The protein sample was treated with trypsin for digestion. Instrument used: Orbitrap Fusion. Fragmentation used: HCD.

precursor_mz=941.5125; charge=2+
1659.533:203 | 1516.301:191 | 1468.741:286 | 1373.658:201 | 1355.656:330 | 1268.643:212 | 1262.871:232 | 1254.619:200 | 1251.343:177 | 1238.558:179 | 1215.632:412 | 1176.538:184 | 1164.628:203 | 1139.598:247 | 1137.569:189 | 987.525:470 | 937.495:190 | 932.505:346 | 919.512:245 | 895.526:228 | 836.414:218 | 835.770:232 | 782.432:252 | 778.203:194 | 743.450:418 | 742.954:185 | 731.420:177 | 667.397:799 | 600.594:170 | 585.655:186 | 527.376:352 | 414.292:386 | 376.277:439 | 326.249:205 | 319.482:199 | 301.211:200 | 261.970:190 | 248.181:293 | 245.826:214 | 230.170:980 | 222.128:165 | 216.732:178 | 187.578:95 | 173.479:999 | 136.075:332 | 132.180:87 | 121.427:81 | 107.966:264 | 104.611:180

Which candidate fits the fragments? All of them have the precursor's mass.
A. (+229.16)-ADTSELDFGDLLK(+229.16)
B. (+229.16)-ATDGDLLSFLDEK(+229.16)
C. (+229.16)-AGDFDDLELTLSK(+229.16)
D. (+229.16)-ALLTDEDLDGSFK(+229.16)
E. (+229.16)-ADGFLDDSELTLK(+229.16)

D. b and y ion matches: 2 for A, 2 for B, 2 for C, 14 for D and 2 for E.

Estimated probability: 0.99
Assignments: 230.170 [tag ion] | 667.397 [y4] | 987.525 [b7] | 376.277 [y1] | 743.450 [b5] | 1215.632 [b9] | 414.292 [b2] | 527.376 [b3] | 932.505 [parent-H2O^2] | 1355.656 [y10] | 1468.741 [y11] | 782.432 [y5] | 1139.598 [y8] | 895.526 [y6] | 301.211 [b1] | 1254.619 [y9]